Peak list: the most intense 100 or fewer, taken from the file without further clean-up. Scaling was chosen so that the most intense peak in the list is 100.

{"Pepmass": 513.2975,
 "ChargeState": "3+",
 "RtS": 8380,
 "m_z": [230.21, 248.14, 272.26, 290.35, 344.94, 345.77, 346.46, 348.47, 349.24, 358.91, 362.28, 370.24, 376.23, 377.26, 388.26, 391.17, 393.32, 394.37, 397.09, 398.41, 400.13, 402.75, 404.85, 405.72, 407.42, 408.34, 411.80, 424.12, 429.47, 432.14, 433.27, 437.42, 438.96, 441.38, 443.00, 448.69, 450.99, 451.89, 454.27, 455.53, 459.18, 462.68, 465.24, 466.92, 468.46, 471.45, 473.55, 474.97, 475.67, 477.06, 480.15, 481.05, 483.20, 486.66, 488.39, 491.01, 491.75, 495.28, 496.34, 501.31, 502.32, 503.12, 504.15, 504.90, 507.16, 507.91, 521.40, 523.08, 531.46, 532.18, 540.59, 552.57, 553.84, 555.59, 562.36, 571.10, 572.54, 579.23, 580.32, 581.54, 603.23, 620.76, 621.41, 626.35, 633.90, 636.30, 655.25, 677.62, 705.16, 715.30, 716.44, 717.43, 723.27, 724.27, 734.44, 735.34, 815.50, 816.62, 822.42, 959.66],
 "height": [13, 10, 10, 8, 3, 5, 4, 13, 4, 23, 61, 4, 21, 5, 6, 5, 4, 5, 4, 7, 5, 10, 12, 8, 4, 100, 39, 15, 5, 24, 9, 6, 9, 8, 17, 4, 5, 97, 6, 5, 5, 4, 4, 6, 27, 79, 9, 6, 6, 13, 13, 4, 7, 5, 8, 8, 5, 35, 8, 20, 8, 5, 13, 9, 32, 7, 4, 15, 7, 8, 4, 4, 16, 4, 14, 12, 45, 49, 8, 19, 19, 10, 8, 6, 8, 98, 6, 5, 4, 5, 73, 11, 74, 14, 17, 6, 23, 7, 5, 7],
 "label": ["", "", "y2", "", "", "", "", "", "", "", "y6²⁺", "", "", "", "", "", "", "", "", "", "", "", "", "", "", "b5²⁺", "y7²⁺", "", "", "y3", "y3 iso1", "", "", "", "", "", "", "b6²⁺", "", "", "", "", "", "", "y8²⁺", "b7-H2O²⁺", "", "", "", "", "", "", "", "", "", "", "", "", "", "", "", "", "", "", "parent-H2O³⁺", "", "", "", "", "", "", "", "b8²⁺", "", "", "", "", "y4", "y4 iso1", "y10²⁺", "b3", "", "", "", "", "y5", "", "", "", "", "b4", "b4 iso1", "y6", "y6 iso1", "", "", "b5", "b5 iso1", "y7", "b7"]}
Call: (+229.16)-FILLVSGFC(+57.02)PR [near certain, 99%]
Mods: a TMT 6/10/11-plex tag on the N-terminus and carbamidomethylation on C9
Molecular formula: C70[13C]4H117N16[15N]O16S
Calculated mass: 1536.8689 Da
Precursor mass error: +1.1 ppm
Intensity explained: 58%
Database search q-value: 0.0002
Source protein: Esterase OVCA2 (OVCA2, Q8WZ82)
Protein positions: 144-154
Protein's organism: Homo sapiens

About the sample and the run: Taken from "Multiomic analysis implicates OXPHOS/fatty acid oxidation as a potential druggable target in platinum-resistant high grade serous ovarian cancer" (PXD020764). This one is from Homo sapiens. Sample conditions: material: cells; health: high grade serous ovarian cancer; extract: acetyl-lysine peptide enrichment (acetylome); multiplexed conditions: cell line pairs (platinum-sensitive and resistant), carboplatin 8 h, 24 h or vehicle, plus bridge channel. The peptides come from proteins digested with trypsin. These are CID spectra acquired on Orbitrap Fusion. Fragment m/z values are accurate only to about 0.5.